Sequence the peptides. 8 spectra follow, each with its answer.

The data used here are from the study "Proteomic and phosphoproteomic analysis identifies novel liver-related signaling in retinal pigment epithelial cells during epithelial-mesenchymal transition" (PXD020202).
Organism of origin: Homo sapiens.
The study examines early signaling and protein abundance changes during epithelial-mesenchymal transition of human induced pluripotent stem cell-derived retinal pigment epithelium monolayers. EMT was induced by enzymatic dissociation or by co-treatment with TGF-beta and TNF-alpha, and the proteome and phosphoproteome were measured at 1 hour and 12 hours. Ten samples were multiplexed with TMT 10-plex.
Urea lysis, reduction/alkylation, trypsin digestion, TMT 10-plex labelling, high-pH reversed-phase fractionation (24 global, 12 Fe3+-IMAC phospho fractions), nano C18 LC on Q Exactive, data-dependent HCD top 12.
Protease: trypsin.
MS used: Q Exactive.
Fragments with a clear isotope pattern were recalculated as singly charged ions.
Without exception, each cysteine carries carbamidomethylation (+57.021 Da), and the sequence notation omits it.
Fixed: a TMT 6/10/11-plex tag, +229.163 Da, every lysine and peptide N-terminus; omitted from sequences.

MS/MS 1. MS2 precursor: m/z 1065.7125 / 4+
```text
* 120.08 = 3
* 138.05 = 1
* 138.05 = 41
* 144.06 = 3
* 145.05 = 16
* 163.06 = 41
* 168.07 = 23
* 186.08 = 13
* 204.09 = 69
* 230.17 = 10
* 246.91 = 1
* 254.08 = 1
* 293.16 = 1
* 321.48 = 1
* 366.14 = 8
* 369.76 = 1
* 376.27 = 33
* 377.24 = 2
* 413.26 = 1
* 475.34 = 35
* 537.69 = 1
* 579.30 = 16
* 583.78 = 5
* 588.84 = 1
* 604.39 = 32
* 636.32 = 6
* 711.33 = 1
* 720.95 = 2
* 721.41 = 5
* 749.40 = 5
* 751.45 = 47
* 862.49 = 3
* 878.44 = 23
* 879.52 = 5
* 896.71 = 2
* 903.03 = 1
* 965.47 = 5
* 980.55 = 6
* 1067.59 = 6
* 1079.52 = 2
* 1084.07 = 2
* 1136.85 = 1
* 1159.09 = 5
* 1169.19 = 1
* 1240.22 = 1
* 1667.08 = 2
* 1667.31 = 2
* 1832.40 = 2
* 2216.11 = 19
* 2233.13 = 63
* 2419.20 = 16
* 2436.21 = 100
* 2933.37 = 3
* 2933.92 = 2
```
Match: FSDGLESN(HexNAc2Hex10)SSTQFEVK
Estimated probability: 0.90
Peak labels: y1+ at 376.27 | y2+ at 475.34 | y3+ at 604.39 | y4+ at 751.45 | y5+ at 879.52 | y6+ at 980.55 | y7+ at 1067.59 | b1+ at 377.24 | b3+ at 579.30 | b4+ at 636.32 | b5+ at 749.40 | b6+ at 878.44 | b7+ at 965.47 | b8+ at 1079.52 | y5-NH3+ at 862.49 | a5+ at 721.41 | HexNAc fragment at 138.05 | HexNAc fragment at 144.06 | HexNAc-2H2O at 168.07 | HexNAc-H2O at 186.08 | HexNAc at 204.09 | HexHexNAc at 366.14 | Y0+ at 2233.13 | Y1+ at 2436.21 | immonium F at 120.08 | whole tag at 230.17

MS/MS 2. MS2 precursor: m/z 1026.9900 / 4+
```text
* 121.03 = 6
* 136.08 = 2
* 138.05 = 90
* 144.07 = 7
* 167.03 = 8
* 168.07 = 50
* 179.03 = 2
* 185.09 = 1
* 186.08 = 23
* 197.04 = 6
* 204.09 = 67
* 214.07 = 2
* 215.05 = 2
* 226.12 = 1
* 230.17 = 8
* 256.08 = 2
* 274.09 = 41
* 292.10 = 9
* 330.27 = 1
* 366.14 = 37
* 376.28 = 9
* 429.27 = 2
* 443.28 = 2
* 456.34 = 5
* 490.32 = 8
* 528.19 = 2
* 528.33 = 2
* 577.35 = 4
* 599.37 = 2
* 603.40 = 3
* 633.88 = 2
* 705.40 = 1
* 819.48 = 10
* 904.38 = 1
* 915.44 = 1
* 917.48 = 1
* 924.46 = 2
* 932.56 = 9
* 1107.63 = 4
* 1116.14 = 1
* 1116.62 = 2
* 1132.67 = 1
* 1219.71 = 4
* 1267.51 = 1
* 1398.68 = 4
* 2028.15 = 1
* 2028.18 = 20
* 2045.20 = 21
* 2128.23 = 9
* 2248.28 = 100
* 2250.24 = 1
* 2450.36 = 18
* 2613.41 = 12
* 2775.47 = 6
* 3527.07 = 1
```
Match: AQVANLSSLLSELNK with an N-glycan of about 2060 Da, composition not settled
Estimated probability: 0.90
Peak labels: y1+ at 376.28 | y2+ at 490.32 | y3+ at 603.40 | y5+ at 819.48 | y6+ at 932.56 | y8+ at 1132.67 | y9+ at 1219.71 | b2+ at 429.27 | b3+ at 528.33 | b4+ at 599.37 | HexNAc fragment at 138.05 | HexNAc fragment at 144.07 | HexNAc-2H2O at 168.07 | HexNAc-H2O at 186.08 | HexNAc at 204.09 | NeuAc-H2O at 274.09 | NeuAc at 292.10 | HexHexNAc at 366.14 | Hex2HexNAc at 528.19 | Y0+ at 2045.20 | Y1+ at 2248.28 | Y3+ at 2613.41 | Y4+ at 2775.47 | whole tag at 230.17

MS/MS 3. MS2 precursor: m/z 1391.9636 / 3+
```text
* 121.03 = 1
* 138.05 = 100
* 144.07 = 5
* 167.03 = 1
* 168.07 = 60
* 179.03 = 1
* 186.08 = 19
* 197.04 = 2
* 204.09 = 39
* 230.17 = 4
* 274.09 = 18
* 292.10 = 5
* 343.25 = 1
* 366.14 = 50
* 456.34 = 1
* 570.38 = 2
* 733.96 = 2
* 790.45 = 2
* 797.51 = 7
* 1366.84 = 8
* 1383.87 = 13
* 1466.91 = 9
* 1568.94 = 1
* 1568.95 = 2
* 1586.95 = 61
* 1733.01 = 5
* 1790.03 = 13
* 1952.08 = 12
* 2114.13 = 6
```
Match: LLNINPN(HexNAc6Hex7Fuc1NeuAc1)K
Estimated probability: 0.90
Peak labels: b1+ at 343.25 | b2+ at 456.34 | b3+ at 570.38 | b5+ at 797.51 | HexNAc fragment at 138.05 | HexNAc fragment at 144.07 | HexNAc-2H2O at 168.07 | HexNAc-H2O at 186.08 | HexNAc at 204.09 | NeuAc-H2O at 274.09 | NeuAc at 292.10 | HexHexNAc at 366.14 | Y0+ at 1383.87 | Y1+ at 1586.95 | Y1+Fuc+ at 1733.01 | Y2+ at 1790.03 | Y3+ at 1952.08 | Y4+ at 2114.13 | whole tag at 230.17

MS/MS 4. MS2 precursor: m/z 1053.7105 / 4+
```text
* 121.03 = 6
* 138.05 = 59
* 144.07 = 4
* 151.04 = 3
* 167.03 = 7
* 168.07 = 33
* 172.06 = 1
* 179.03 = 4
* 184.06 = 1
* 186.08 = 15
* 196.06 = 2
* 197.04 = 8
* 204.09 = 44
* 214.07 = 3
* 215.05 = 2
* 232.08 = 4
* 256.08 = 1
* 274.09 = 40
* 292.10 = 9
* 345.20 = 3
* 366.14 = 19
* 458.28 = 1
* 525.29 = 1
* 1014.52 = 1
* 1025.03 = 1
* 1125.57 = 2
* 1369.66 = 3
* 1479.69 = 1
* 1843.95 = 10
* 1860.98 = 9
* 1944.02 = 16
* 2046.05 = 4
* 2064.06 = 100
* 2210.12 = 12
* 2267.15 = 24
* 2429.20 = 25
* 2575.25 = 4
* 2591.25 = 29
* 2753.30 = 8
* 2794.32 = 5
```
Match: DLGPTLAN(HexNAc4Hex5Fuc1NeuAc2)STHHNVR
Estimated probability: 0.90
Peak labels: y4+ at 525.29 | b1+ at 345.20 | b2+ at 458.28 | HexNAc fragment at 138.05 | HexNAc fragment at 144.07 | HexNAc-2H2O at 168.07 | HexNAc-H2O at 186.08 | HexNAc at 204.09 | NeuAc-H2O at 274.09 | NeuAc at 292.10 | HexHexNAc at 366.14 | Y0+ at 1860.98 | Y1+ at 2064.06 | Y1+Fuc+ at 2210.12 | Y2+ at 2267.15 | Y3+ at 2429.20 | Y4+ at 2591.25 | Y5+ at 2753.30

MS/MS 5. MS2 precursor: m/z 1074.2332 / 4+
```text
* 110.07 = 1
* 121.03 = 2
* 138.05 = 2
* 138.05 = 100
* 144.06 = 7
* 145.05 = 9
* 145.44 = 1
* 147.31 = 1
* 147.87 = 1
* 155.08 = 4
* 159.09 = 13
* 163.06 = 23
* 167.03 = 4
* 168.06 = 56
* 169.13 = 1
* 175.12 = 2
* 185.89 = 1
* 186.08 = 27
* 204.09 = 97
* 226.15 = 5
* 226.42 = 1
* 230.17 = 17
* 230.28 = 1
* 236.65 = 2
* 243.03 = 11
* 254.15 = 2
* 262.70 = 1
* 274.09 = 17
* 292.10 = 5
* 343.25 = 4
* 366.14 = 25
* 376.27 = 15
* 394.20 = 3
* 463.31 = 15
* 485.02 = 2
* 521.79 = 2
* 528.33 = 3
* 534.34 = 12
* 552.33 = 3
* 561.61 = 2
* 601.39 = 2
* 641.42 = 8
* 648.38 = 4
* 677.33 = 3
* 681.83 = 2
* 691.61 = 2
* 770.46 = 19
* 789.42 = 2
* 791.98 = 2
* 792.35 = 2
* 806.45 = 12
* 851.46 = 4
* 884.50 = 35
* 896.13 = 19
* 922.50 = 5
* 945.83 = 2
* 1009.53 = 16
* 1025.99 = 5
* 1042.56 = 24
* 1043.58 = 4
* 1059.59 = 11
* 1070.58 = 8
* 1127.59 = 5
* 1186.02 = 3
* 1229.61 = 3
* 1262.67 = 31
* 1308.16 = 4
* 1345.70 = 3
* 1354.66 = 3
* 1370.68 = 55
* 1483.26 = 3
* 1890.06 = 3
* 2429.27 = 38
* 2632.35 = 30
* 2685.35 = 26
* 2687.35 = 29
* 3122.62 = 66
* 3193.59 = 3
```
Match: LQGLENWGQDPGVSANASK with an N-glycan of about 1865 Da, composition not settled
Estimated probability: 0.90
Peak labels: y1+ at 376.27 | y2+ at 463.31 | y3+ at 534.34 | y4+ at 648.38 | y6+ at 806.45 | y9+ at 1059.59 | b1+ at 343.25 | b3+ at 528.33 | b4+ at 641.42 | b5+ at 770.46 | b6+ at 884.50 | b7+ at 1070.58 | b8+ at 1127.59 | b10+ at 1370.68 | y6-NH3+ at 789.42 | y9-NH3+ at 1042.56 | y9-NH3++ at 521.79 | HexNAc fragment at 138.05 | HexNAc fragment at 144.06 | HexNAc-2H2O at 168.06 | HexNAc-H2O at 186.08 | HexNAc at 204.09 | HexHexNAc at 366.14 | Y0+ at 2429.27 | Y1+ at 2632.35 | internal PG at 155.08 | internal PGV at 254.15 | immonium W at 159.09 | whole tag at 230.17

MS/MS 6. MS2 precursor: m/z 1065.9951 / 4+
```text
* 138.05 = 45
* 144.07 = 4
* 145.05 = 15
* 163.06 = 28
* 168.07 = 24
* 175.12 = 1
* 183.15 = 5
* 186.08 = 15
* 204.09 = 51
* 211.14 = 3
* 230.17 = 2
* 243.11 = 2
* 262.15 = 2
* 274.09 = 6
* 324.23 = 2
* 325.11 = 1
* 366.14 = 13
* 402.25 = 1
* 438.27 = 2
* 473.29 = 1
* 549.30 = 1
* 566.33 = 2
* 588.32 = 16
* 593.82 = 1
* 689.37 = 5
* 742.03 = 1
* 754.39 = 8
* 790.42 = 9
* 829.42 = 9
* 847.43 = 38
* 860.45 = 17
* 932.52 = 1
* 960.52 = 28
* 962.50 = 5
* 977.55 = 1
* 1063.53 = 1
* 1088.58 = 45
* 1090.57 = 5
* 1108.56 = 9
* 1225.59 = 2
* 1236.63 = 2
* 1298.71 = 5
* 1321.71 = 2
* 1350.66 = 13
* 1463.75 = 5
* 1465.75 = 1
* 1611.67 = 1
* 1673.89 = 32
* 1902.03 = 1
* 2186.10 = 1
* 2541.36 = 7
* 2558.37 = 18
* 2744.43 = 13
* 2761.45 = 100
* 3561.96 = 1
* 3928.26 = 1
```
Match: TAADTTGLQPILNQFTPAN(HexNAc2Hex8)ISR
Estimated probability: 0.90
Peak labels: y1+ at 175.12 | y2+ at 262.15 | b2+ at 402.25 | b3+ at 473.29 | b4+ at 588.32 | b5+ at 689.37 | b6+ at 790.42 | b7+ at 847.43 | b8+ at 960.52 | b9+ at 1088.58 | b11+ at 1298.71 | b16+ at 1902.03 | b7-H2O+ at 829.42 | a8+ at 932.52 | HexNAc fragment at 138.05 | HexNAc fragment at 144.07 | HexNAc-2H2O at 168.07 | HexNAc-H2O at 186.08 | HexNAc at 204.09 | HexHexNAc at 366.14 | Y0+ at 2558.37 | Y1+ at 2761.45 | internal PI-CO at 183.15 | internal PI at 211.14 | internal NQ at 243.11 | internal PIL at 324.23 | internal PILN at 438.27 | internal PILNQ at 566.33 | whole tag at 230.17

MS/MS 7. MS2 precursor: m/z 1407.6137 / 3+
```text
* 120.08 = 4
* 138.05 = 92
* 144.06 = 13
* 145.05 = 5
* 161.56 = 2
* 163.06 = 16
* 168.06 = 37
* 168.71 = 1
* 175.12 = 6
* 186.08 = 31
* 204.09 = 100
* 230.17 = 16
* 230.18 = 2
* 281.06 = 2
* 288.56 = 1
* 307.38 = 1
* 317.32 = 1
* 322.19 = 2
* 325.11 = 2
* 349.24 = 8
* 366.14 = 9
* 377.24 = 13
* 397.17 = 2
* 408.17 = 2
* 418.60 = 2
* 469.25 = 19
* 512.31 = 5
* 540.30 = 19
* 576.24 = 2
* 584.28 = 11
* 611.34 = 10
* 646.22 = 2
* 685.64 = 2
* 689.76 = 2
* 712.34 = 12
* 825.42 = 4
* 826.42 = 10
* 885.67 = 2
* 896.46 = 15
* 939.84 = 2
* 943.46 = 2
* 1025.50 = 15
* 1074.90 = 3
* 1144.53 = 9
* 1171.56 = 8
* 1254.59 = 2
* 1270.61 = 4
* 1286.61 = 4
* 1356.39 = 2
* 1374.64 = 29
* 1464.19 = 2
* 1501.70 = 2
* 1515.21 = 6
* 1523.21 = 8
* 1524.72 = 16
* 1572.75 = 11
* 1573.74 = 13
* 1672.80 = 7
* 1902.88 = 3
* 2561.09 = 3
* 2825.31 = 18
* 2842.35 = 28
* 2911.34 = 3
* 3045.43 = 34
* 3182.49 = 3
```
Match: FYATN(HexNAc2Hex6)DTEVAQSNFEALQDFFR
Estimated probability: 0.90
Peak labels: y1+ at 175.12 | y2+ at 322.19 | y3+ at 469.25 | y4+ at 584.28 | y5+ at 712.34 | y6+ at 825.42 | y7+ at 896.46 | y8+ at 1025.50 | y10+ at 1286.61 | y12+ at 1501.70 | y13+ at 1572.75 | b1+ at 377.24 | b2+ at 540.30 | b3+ at 611.34 | b5+ at 826.42 | b9+ at 1270.61 | a1+ at 349.24 | a2+ at 512.31 | HexNAc fragment at 138.05 | HexNAc fragment at 144.06 | HexNAc-2H2O at 168.06 | HexNAc-H2O at 186.08 | HexNAc at 204.09 | HexHexNAc at 366.14 | Y1++ at 1523.21 | Y0+ at 2842.35 | Y1+ at 3045.43 | immonium F at 120.08 | whole tag at 230.17 | y13+ isotope at 1573.74

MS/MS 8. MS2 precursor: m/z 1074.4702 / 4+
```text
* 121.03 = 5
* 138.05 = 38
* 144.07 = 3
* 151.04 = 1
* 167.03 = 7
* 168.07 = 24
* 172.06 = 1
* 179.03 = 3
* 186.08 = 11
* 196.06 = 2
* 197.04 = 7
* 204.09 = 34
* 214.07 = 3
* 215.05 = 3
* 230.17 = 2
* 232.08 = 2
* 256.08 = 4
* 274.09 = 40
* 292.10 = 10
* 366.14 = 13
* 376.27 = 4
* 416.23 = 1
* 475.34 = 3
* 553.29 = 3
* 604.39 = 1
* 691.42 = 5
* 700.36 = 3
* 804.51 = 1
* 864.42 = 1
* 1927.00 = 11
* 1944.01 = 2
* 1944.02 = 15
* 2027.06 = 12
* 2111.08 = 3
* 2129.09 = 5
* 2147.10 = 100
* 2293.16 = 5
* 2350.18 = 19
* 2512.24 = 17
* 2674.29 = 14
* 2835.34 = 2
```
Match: EGHFYYN(HexNAc4Hex5Fuc1NeuAc2)ISEVK
Estimated probability: 0.90
Peak labels: y1+ at 376.27 | y2+ at 475.34 | y3+ at 604.39 | y4+ at 691.42 | y5+ at 804.51 | b2+ at 416.23 | b3+ at 553.29 | b4+ at 700.36 | HexNAc fragment at 138.05 | HexNAc fragment at 144.07 | HexNAc-2H2O at 168.07 | HexNAc-H2O at 186.08 | HexNAc at 204.09 | NeuAc-H2O at 274.09 | NeuAc at 292.10 | HexHexNAc at 366.14 | Y0+ at 1944.02 | Y1+ at 2147.10 | Y1+Fuc+ at 2293.16 | Y2+ at 2350.18 | Y3+ at 2512.24 | Y4+ at 2674.29 | whole tag at 230.17